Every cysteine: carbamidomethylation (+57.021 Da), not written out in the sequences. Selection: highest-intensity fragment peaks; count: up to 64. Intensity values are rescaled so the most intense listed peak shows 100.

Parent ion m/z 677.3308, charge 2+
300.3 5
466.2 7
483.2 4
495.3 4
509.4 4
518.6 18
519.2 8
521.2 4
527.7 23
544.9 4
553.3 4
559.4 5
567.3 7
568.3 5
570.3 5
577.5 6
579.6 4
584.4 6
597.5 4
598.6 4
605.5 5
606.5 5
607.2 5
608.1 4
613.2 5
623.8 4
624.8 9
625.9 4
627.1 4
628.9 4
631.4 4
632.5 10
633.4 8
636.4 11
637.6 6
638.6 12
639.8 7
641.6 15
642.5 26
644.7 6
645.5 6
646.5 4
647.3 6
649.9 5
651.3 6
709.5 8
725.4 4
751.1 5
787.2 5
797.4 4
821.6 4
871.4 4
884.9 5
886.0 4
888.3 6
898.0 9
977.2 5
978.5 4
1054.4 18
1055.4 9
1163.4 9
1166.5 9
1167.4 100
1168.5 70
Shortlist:
1. ADAEEEAATR(+10)IPA, probability 0.98
Monoisotopic mass: 1352.6447 Da; Explained intensity: 33%; Protein: Cytoplasmic dynein 1 intermediate chain 2 (DYNC1I2, Q13409); Location: 626-638; Taxon: Homo sapiens; Precursor neutral mass: 1352.647 Da; Order not shown by the fragments: D2-E6, I11-A13
What each peak is: y4 (466.2) | b10²⁺ (527.7) | y5 (567.3) | y12²⁺ (641.6) | y7 (709.5) | b8 (787.2) | b9 (888.3) | b10 (1054.4) | b10 iso1 (1055.4) | y11 or b11 (1167.4)

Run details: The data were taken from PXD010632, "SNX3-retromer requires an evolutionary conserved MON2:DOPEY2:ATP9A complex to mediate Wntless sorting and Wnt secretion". Biological source: Homo sapiens. Recorded for this sample: strain: RPE-1; material: cell lysate; extract: GFP nanotrap immunoprecipitation; silac channels: GFP (light), GFP-SNX3 (medium), GFP-SNX12 (heavy). The digestion used trypsin. Precursors were fragmented using CID; instrument: LTQ Orbitrap Velos. Fragment tolerance: 0.5 m/z.